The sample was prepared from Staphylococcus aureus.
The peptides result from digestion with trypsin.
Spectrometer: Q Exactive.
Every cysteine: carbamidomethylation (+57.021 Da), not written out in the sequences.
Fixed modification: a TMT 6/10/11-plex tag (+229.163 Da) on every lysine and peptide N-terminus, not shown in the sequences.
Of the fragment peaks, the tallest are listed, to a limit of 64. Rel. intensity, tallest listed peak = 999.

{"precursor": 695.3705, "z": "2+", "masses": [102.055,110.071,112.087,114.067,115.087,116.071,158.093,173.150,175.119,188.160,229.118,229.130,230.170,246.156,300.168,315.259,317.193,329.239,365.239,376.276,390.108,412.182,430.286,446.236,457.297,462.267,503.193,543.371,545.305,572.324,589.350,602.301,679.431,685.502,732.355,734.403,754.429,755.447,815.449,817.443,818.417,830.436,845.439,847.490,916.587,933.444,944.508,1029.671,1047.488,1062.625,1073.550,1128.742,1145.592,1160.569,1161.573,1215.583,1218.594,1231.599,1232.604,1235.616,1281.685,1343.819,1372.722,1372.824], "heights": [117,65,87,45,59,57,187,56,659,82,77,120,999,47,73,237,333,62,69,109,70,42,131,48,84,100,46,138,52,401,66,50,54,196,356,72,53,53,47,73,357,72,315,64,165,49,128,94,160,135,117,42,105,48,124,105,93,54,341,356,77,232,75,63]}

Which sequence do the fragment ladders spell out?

For precursor m/z 695.3705 and charge 2+: neutral mass 1388.726 Da.

y ladder, read from the C-terminal end, beginning with water plus a proton (19.018):
y1 175.119: +156.101 = R
y2 246.156: +71.037 = A
y3 317.193: +71.037 = A
y4 446.236: +129.043 = E
y5 545.305: +99.069 = V
y7 818.417: +273.112 = a gap that fits C(+57.02) + L/I, or S + W (order open)
y8 933.444: +115.027 = D
y9 1047.488: +114.044 = N
Difference between MH+ and the last y ion: 342.25 = L/I with the terminal +229.16

The b series is read from the N-terminus and starts from a proton (1.007):
b2 457.297: +456.290 = a gap that fits A + R, or L/I + N, or Q + V, after taking off the terminal +229.16 (order open)
b3 572.324: +115.027 = D
b4 732.355: +160.031 = C(+57.02)
b5 845.439: +113.084 = L/I
b6 944.508: +99.069 = V
b7 1073.550: +129.042 = E
Final b -> MH+ less water: 298.17 = a gap of unknown composition

Peptide match INDCIVEAAR; calc. mass 1388.728 Da. Caveat: nothing in these steps tells L from I.

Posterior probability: 0.99
Matched peaks: immonium E 102.055, immonium R-17 112.087, y1-17 158.093, y1 175.119, internal VE 229.118, y2-17 229.130, whole tag 230.170, y2 246.156, y3-17 300.168, a1 315.259, y3 317.193, internal NDC 390.108, y4 446.236, b2 457.297, internal NDCI 503.193, y5 545.305, b3 572.324, b4 732.355, a5 817.443, y7 818.417, b5 845.439, y8 933.444, b6 944.508, y9 1047.488, b7 1073.550